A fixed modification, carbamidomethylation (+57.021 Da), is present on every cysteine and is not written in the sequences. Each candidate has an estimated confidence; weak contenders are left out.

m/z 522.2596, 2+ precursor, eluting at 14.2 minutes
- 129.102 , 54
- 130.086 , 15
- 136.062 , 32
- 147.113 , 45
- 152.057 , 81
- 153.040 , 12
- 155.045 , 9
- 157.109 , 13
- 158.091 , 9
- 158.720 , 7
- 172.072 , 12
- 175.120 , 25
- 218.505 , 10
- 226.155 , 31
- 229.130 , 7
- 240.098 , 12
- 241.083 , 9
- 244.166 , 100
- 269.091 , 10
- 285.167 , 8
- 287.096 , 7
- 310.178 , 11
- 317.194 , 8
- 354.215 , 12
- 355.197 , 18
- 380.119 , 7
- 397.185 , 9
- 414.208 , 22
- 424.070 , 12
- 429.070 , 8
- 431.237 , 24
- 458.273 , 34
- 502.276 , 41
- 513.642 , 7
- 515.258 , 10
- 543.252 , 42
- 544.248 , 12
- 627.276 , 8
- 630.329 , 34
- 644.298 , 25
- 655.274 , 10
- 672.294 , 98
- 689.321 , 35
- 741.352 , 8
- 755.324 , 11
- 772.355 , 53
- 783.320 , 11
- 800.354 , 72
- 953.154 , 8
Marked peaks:
129.102	y1-H2O+
130.086	y1-NH3+
147.113	y1+
226.155	y2-H2O+
244.166	y2+
285.167	b2+
354.215	y3-H2O+
355.197	y3-NH3+
397.185	b3-NH3+
414.208	b3+
515.258	a4+
543.252	b4+
644.298	a5+
655.274	b5-NH3+
672.294	b5+
772.355	a6+
783.320	b6-NH3+
800.354	b6+
Shortlist:
#1 RQEEEQPK, 99%
Elemental formula: C42H70N14O17
Calculated mass: 1042.5043 Da
Matched intensity: 55%
Bond coverage: 6 of 7
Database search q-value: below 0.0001
From protein: Large-conductance mechanosensitive channel (mscL, B4F1L3)
Species: Proteus mirabilis
Precursor neutral mass: 1042.505 Da
Order not fixed by the main ion series: R1-Q2

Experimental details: Organisms in this study: Candida albicans and Proteus mirabilis HI4320. Experimental condition: strain: HI4320; medium: KBM cell culture medium; treatment: none (unconditioned medium); time: 5 h. Cleaved with trypsin. For these measurements the instrument was Q Exactive HF.